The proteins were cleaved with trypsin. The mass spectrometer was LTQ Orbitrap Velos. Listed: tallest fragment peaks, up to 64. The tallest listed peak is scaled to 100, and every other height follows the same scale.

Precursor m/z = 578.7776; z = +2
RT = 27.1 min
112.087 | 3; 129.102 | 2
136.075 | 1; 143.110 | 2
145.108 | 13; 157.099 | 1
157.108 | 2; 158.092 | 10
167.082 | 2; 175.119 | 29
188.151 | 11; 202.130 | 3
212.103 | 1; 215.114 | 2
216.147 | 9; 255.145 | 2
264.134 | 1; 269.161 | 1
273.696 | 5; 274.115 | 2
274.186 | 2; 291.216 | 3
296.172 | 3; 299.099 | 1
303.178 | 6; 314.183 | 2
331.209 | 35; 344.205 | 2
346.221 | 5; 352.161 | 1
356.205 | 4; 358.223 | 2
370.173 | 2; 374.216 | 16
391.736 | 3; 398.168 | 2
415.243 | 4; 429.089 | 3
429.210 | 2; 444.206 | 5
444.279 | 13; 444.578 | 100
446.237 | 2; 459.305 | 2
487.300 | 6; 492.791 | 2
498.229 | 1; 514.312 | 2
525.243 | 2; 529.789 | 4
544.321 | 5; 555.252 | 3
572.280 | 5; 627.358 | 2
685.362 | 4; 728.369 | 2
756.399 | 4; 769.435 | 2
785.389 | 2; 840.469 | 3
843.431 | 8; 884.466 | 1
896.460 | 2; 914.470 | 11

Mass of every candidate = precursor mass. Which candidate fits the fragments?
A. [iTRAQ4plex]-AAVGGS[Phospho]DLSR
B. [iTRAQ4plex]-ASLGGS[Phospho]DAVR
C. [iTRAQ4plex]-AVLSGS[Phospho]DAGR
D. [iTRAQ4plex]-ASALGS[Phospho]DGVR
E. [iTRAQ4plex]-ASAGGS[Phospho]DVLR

Selected: D, [iTRAQ4plex]-ASALGS[Phospho]DGVR. How many b and y ions match? 2 for A, 4 for B, 3 for C, 9 for D and 4 for E.

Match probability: 99%
Explained peaks: [(175.119, "y1"), (274.186, "y2"), (331.209, "y3"), (446.237, "y4"), (216.147, "b1"), (303.178, "b2"), (374.216, "b3"), (487.300, "b4"), (544.321, "b5"), (157.108, "y1-H2O"), (158.092, "y1-NH3"), (314.183, "y3-NH3"), (429.210, "y4-NH3"), (572.280, "y6-H3PO4"), (685.362, "y7-H3PO4"), (756.399, "y8-H3PO4"), (843.431, "y9-H3PO4"), (356.205, "b3-H2O"), (728.369, "b7-H3PO4"), (785.389, "b8-H3PO4"), (884.466, "b9-H3PO4"), (188.151, "a1"), (346.221, "a3"), (459.305, "a4"), (529.789, "prec-H3PO4 2+"), (129.102, "internal GV-CO"), (157.099, "internal GV"), (112.087, "Imm-R-NH3"), (145.108, "intact tag")]